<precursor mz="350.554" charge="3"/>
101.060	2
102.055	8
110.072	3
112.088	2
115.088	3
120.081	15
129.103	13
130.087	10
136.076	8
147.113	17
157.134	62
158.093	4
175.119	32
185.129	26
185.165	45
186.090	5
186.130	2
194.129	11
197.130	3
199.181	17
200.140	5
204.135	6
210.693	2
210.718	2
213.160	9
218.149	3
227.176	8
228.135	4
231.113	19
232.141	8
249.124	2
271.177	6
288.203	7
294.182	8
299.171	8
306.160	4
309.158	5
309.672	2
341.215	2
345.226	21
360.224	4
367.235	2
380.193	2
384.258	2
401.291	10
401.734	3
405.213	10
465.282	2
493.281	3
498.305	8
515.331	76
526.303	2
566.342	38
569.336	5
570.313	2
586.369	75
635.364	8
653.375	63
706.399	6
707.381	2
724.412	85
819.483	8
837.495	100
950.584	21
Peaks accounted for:
837.495: y8
185.165: a2
175.119: y1
345.226: y3
213.160: b2
158.093: y1-NH3
112.088: R-NH3 immonium
Possible sequences:
- LVQVPAPVAR, probability 75%
- something unlisted, probability 25%
Precursor neutral mass: 1048.640 Da

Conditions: The sample under study is from Bacillus subtilis subsp. subtilis str. 168. Conditions of this sample: strain: 168. Protease for the digest: trypsin. Measurements were performed with Q Exactive as the instrument.